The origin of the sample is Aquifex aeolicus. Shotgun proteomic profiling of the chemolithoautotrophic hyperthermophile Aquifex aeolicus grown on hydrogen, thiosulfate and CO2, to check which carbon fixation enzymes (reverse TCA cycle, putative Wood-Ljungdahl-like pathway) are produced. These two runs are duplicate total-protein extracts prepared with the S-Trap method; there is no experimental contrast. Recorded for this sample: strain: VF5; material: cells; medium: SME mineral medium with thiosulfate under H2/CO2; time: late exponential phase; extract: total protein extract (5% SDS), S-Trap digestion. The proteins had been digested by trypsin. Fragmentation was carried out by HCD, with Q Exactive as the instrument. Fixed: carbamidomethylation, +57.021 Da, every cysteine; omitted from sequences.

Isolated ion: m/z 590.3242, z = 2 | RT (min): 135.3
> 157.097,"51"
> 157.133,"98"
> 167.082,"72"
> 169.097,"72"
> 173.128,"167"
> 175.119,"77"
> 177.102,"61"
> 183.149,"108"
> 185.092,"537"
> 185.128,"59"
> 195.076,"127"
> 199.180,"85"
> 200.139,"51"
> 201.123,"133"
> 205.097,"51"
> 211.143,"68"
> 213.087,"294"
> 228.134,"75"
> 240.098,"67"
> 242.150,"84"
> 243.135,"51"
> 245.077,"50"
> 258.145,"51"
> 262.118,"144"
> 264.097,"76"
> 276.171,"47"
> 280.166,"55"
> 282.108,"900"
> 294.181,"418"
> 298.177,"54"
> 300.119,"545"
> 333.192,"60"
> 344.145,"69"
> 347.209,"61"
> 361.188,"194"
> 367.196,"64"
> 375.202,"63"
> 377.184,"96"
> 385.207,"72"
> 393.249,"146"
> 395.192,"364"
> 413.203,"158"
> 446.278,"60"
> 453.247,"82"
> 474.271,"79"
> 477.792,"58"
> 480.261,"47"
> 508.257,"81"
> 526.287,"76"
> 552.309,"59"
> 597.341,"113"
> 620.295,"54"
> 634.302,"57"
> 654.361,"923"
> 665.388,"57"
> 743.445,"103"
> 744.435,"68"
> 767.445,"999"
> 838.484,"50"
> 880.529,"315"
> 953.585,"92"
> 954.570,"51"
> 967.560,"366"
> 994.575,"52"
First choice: DPSLIGGFVFK
Reliability: 0.99
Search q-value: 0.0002 | Protein: ATP synthase subunit delta (atpH, O67527) | Species: Aquifex aeolicus | Measured neutral mass: 1178.634 Da | Residues whose order the peaks leave open: D1-P2, G7-F8, F10-K11
Identified fragments:
y2 294.18
y3 393.25
y5 597.34
y6 654.36
y7 767.45
y8 880.53
y9 967.56
b2 213.09
b3 300.12
b4 413.20
b5 526.29
y2-H2O 276.17
b2-H2O 195.08
b3-H2O 282.11
b4-H2O 395.19
a2 185.09
a4 385.21
internal SL-CO 173.13
internal GF-CO 177.10
internal SL 201.12
internal GF 205.10
internal IGG 228.13
internal GGF 262.12
internal PSL-H2O 280.17
internal PSL 298.18
internal GGFV 361.19
internal IGGF 375.20